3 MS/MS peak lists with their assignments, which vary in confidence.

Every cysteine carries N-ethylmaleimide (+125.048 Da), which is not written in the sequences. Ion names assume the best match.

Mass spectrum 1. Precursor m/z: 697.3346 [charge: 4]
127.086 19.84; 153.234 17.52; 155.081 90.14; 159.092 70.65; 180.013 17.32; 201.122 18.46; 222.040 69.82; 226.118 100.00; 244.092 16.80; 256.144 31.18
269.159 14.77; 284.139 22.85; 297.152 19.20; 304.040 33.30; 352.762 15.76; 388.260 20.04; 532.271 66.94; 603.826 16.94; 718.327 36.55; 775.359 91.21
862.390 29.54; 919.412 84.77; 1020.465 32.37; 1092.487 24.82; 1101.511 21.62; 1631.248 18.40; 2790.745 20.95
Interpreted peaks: 127.086 (internal-PG-28), 155.081 (internal-PG), 159.092 (Imm-W), 201.122 (a2), 226.118 (internal-PGA), 244.092 (internal-GGE), 256.144 (internal-PW-28), 284.139 (internal-PW), 532.271 (y4), 718.327 (b6), 775.359 (y7), 862.390 (y8), 919.412 (y9), 1020.465 (y10)
Proposed peptide: VETHNHPTAISPWPGAATGSGGEIRDE [0.60]

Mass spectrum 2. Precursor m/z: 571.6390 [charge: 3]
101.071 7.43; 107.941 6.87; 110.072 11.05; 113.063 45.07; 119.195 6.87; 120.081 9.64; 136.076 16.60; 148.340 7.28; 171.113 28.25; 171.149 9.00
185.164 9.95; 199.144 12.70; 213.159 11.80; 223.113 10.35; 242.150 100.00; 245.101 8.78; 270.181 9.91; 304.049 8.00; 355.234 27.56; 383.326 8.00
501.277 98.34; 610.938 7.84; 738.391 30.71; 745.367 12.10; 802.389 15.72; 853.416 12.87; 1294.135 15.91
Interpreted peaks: 101.071 (a2), 171.113 (internal-VA), 171.149 (internal-VV-28), 185.164 (internal-LV-28), 199.144 (internal-VV), 213.159 (internal-LV), 242.150 (b3), 270.181 (internal-VVA), 355.234 (b4), 501.277 (y4), 738.391 (y7-64), 745.367 (y6), 802.389 (y7), 853.416 (y8-64)
Proposed peptide: GAILVVAATDGPM[+15.9949]PQTR [0.90]
Elemental formula: C73H125N21O24S
Organism: Escherichia coli
Termini: one end was not made by the enzyme

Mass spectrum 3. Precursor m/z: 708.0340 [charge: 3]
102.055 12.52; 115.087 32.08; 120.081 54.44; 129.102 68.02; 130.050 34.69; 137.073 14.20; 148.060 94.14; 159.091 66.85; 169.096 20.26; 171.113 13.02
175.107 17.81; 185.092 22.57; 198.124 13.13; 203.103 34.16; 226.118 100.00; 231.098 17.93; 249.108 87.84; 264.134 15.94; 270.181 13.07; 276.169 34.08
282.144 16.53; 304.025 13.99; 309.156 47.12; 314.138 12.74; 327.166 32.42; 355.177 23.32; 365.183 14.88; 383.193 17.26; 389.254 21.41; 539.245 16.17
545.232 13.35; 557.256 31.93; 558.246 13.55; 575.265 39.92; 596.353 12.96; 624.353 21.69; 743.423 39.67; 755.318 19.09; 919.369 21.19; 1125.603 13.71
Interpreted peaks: 102.055 (Imm-E), 120.081 (Imm-F), 130.050 (y1-18), 148.060 (y1), 159.091 (Imm-W), 169.096 (internal-PA), 171.113 (internal-IG), 175.107 (internal-TT-28), 185.092 (internal-TT-18), 198.124 (internal-PQ-28), 203.103 (internal-TT), 226.118 (internal-PQ), 231.098 (y2-18), 249.108 (y2), 276.169 (b2), 309.156 (internal-PQT-18), 327.166 (internal-PQT), 355.177 (internal-PAW), 389.254 (b3), 557.256 (y5-18), 575.265 (y5), 743.423 (b6), 1125.603 (b10-18)
Proposed peptide: FKLPAWPTTTIGSFPQTTE [0.90]
Elemental formula: C100H148N22O29
Organism: Escherichia coli
Termini: one end was not made by the enzyme

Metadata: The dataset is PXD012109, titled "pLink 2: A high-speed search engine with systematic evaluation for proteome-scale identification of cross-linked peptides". The sample was prepared from Escherichia coli. Benchmarking study for the cross-linked peptide search engine pLink 2 using 15N metabolically labeled datasets. This run belongs to the E. coli disulfide (SS) dataset: periplasmic proteins from unlabeled and 15N-labeled E. coli cells mixed 1:1, used to evaluate identification precision of native disulfide cross-links. Recorded for this sample: material: periplasmic proteins; medium: M9 medium; mixed: unlabeled and 15N-labeled cells; fraction: 7. Protease for the digest: trypsin. Instrument and fragmentation method: Q Exactive, HCD.